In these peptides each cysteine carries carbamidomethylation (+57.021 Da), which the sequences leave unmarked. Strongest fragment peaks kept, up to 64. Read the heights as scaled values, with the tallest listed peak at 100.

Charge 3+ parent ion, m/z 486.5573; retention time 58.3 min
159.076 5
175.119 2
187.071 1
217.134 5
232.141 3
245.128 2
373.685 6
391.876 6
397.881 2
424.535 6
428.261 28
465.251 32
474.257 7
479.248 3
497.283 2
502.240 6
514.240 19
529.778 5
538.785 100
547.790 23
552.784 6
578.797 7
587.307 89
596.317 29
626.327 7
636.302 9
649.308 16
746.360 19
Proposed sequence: DAPFFRES[Phospho]PVGR - 0.99
Mods: phosphorylation on S8
Formula: C62H93N18O21P
Bond coverage: 5 of 11
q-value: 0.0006
Source protein: Periphilin-1 (Pphln1, Q8K2H1)
Location: 140-151
Species: Mus musculus
Neutral mass: 1456.650 Da
Order taken from the database: D1-A2, P3-F4, F5-S8, P9-V10
Peak labels: 159.076 (a2); 175.119 (y1); 187.071 (b2); 217.134 (int(PF-28)); 232.141 (y2); 245.128 (int(PF)); 424.535 (y10^3+); 428.261 (y4); 465.251 (y8-98^2+); 497.283 (y5-98); 514.240 (y8^2+); 538.785 (y9-98^2+); 587.307 (y10-98^2+); 626.327 (y6-98); 636.302 (y10^2+)

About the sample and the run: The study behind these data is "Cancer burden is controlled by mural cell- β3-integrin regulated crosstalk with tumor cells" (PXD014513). The sample was sourced from Mus musculus. Sample details: extract: TiO2 phosphopeptide enrichment. Enzyme: trypsin. Tandem mass spectra were obtained on Q Exactive Plus.